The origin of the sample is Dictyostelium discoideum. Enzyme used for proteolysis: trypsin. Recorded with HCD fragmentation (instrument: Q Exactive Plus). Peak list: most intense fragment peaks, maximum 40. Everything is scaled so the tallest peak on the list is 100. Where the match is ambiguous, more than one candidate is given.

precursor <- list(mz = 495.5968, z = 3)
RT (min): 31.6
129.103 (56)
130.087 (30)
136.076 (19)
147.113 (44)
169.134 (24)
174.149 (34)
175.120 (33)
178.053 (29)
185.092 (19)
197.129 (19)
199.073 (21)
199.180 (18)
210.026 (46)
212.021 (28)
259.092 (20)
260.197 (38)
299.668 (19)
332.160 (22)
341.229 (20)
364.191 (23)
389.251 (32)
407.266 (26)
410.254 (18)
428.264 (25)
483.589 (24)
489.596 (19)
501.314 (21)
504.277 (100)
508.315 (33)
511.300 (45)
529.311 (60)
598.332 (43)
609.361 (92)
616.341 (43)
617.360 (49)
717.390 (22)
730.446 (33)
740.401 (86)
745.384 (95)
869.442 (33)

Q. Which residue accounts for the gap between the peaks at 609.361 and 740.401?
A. The two peaks differ by 131.040; this matches methionine (M), residue mass 131.040.

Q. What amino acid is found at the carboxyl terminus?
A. Residue: lysine (K).

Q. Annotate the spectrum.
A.
y1-H2O: 129.103
y1-NH3: 130.087
y1: 147.113
y2: 260.197
b6-H2O++: 299.668
b3: 341.229
b7-H2O++: 364.191
y3: 407.266
b4-H2O: 410.254
b4: 428.264
prec-H2O+++: 489.596
a5: 501.314
y4: 508.315
b5-H2O: 511.300
b5: 529.311
b6-H2O: 598.332
y5: 609.361
b6: 616.341
a7: 717.390
y6: 740.401
b7: 745.384
y7: 869.442

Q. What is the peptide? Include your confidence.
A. RIASTSEMTTFLK [high]

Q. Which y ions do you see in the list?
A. y1, y2, y3, y4, y5, y6 and y7.

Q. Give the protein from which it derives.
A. RCR-type E3 ubiquitin transferase (DDB_G0284853, Q54P29), residues 1065 to 1077.

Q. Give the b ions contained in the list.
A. b3, b4, b5, b6 and b7.